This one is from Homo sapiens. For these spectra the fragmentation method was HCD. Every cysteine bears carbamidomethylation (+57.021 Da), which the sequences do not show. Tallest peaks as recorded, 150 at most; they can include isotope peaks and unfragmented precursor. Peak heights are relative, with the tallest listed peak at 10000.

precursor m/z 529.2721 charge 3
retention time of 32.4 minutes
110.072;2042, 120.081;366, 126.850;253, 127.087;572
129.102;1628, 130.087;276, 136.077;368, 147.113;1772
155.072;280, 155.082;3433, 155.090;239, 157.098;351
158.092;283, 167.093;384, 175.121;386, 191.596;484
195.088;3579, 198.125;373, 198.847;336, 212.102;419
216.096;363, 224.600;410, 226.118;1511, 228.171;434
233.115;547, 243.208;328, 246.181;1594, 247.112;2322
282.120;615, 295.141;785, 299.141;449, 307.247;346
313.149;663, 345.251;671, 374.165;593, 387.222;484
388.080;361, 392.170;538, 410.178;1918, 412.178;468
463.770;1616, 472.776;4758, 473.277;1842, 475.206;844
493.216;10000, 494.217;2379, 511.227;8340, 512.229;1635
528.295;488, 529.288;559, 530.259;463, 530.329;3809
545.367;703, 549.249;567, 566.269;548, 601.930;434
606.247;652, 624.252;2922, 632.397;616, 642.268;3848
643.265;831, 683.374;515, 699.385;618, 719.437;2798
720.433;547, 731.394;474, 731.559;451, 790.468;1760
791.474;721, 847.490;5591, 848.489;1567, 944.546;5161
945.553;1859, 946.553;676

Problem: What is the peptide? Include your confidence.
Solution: HGSQTMPGASSSLVVK
Estimated confidence: 99%

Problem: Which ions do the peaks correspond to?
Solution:
* 147.113 = y1
* 246.181 = y2
* 345.251 = y3
* 545.367 = y5
* 632.397 = y6
* 719.437 = y7
* 790.468 = y8
* 847.490 = y9
* 944.546 = y10
* 472.776 = y10^2
* 195.088 = b2
* 282.120 = b3
* 410.178 = b4
* 511.227 = b5
* 642.268 = b6
* 129.102 = y1-H2O
* 130.087 = y1-NH3
* 228.171 = y2-H2O
* 387.222 = y8-NH3^2
* 463.770 = y10-H2O^2
* 392.170 = b4-H2O
* 493.216 = b5-H2O
* 247.112 = b5-H2O^2
* 624.252 = b6-H2O
* 167.093 = a2
* 127.087 = internal-PG-CO
* 155.082 = internal-PG
* 216.096 = internal-SQ
* 226.118 = internal-PGA
* 313.149 = internal-PGAS
* 110.072 = H immonium
* 473.277 = y10^2+i
* 494.217 = b5-H2O+i
* 512.229 = b5+i
* 643.265 = b6+i
* 791.474 = y8+i
* 848.489 = y9+i
* 945.553 = y10+i
* 946.553 = y10+2i

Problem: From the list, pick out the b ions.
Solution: b2, b3, b4, b5 and b6.

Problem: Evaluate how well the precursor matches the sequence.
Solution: With a calculated m/z of 529.2716, the error comes to +0.9 ppm.

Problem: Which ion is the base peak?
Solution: You are looking at b5-H2O at m/z 493.216, which corresponds to the first 5 residues (HGSQT), charge 1+ after loss of water.